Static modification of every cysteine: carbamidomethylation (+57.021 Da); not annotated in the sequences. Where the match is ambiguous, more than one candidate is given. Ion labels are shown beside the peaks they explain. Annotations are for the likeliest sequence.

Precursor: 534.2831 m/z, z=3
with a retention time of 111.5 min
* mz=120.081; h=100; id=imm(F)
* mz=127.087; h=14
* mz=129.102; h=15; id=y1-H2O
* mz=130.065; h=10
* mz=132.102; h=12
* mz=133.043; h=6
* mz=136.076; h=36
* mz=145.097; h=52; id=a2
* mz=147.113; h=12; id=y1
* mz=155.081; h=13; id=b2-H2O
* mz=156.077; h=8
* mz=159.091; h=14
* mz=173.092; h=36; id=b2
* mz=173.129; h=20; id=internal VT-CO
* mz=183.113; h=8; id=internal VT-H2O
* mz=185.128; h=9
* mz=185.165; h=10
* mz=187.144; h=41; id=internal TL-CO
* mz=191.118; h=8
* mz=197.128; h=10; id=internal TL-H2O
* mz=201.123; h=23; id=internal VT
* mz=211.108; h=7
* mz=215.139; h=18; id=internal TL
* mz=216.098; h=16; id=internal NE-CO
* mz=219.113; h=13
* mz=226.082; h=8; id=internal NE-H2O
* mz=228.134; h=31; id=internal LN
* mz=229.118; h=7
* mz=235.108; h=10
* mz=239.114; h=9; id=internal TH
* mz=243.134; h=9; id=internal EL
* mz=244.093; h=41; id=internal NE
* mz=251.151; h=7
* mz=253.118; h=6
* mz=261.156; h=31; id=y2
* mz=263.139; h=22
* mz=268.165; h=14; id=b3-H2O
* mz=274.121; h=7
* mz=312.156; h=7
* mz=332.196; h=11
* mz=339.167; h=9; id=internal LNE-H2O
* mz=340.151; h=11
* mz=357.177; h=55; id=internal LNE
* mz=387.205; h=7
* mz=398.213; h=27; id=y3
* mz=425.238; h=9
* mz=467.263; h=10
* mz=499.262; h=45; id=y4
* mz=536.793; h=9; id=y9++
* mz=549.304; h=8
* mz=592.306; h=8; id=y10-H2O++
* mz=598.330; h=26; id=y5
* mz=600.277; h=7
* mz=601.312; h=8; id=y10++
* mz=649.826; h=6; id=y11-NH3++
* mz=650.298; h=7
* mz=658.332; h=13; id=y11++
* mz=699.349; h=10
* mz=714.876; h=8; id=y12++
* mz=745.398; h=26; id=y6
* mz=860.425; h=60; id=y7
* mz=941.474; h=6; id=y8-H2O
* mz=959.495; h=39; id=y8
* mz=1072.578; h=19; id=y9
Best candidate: ATLNELVDFVTHNK (99%)
Modifications: none; Formula: C71H113N19O23; Monoisotopic mass: 1599.8257 Da; Bonds covered: 12 of 13

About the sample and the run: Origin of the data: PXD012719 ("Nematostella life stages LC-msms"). The sample was sourced from Nematostella vectensis. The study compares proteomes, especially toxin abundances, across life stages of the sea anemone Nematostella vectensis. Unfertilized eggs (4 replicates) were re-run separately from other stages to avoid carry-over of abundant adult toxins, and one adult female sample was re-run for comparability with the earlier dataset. Peptides were produced with trypsin as the protease. Recorded with HCD fragmentation (instrument: Q Exactive).